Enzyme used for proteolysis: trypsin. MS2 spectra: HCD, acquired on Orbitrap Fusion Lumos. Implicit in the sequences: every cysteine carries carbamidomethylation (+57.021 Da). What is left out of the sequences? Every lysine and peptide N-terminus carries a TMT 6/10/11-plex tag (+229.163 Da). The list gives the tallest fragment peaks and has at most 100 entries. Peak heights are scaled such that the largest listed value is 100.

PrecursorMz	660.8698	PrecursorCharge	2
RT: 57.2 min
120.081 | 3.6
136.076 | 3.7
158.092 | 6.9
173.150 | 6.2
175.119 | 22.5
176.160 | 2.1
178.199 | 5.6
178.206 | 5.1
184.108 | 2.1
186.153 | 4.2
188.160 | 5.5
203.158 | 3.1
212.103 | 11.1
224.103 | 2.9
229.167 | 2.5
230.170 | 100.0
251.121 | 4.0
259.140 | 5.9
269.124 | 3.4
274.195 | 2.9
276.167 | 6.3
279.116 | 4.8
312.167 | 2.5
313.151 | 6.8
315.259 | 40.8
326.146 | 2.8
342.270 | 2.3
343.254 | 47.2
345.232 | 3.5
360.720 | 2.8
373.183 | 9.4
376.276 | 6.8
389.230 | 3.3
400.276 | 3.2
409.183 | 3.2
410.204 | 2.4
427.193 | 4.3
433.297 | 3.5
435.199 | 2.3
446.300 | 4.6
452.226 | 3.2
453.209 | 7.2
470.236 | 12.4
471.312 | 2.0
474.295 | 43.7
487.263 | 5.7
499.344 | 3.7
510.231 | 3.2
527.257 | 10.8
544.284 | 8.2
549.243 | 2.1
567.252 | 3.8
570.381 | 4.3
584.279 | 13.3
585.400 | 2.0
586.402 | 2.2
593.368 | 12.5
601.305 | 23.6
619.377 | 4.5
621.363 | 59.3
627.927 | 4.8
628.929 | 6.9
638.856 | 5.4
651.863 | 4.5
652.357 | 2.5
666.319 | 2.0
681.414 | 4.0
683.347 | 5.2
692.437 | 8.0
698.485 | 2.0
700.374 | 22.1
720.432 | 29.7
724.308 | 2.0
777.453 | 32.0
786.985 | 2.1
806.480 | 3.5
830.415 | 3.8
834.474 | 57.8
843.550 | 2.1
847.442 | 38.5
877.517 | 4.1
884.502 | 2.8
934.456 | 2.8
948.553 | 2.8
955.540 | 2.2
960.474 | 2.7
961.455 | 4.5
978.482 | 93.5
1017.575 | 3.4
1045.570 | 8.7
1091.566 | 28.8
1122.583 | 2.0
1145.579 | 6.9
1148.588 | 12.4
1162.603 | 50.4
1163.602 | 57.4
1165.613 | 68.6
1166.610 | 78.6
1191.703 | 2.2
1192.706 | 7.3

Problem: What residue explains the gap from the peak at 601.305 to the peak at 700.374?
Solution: The residue mass of valine (V) is 99.068, which matches the gap of 99.069.

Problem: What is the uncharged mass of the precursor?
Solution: A neutral mass of 1319.725 Da follows from (m/z − 1.00728) × 2.

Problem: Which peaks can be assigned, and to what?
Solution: y1 175.12 | y2 276.17 | y4 487.26 | y5 544.28 | y6 601.31 | y7 700.37 | y8 847.44 | y9 978.48 | b1 343.25 | b2 474.30 | b3 621.36 | b4 720.43 | b5 777.45 | b6 834.47 | b8 1045.57 | y1-NH3 158.09 | y2-NH3 259.14 | y3-NH3 373.18 | y4-NH3 470.24 | y5-NH3 527.26 | y6-NH3 584.28 | y7-NH3 683.35 | y8-NH3 830.42 | y9-H2O 960.47 | y9-NH3 961.46 | a1 315.26 | a2 446.30 | a3 593.37 | a4 692.44 | a6 806.48 | a8 1017.58 | prec-H2O^2+ 651.86 | prec-NH3^2+ 652.36 | int. PN-CO 184.11 | int. PN 212.10 | int. MF-CO 251.12 | int. GPN 269.12 | int. MF 279.12 | int. PNT 313.15 | int. GGPN 326.15 | Imm-F 120.08 | tag ion 230.17

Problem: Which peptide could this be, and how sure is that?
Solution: {"IMFVGGPNTR": 0.99}

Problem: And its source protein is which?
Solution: 3-hydroxyanthranilate 3,4-dioxygenase (Haao, Q78JT3), residues 34 to 43.

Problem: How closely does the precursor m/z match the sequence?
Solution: The calculated value is m/z 660.8684, and the resulting error is +2.1 ppm.

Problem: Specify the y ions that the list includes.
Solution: y1, y2, y4, y5, y6, y7, y8 and y9.